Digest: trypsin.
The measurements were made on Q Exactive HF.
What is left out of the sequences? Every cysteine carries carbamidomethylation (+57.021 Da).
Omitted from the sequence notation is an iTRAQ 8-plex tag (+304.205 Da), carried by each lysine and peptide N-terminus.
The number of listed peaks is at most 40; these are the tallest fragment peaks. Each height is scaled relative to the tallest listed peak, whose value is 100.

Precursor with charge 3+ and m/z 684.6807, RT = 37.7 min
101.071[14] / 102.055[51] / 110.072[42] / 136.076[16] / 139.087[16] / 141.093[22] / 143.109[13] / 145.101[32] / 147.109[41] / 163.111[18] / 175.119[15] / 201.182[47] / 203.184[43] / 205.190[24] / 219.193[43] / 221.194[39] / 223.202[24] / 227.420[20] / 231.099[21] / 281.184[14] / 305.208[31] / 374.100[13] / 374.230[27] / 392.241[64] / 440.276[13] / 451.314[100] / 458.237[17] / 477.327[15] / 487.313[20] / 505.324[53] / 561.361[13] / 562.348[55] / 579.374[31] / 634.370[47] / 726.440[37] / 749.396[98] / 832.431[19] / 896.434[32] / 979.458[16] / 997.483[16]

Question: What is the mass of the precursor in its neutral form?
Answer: It comes to 2051.020 Da, via (m/z − 1.00728) × 3.

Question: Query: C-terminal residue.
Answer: Lysine (K)

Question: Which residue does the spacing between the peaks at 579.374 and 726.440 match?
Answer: Here the gap is 147.066, a match for phenylalanine (F) with its residue mass of 147.068.

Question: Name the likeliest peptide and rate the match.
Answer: SIEDM(+15.99)TEEAFQK, probability 99%

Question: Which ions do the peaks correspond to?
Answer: {"101.071": "immonium Q", "102.055": "immonium E", "231.099": "internal-TE", "392.241": "b1", "451.314": "y1", "477.327": "a2", "487.313": "b2-H2O", "505.324": "b2", "561.361": "y2-H2O", "562.348": "y2-NH3", "579.374": "y2", "634.370": "b3", "726.440": "y3", "749.396": "b4", "832.431": "b5-CH4SO", "896.434": "b5", "979.458": "b6-H2O", "997.483": "b6"}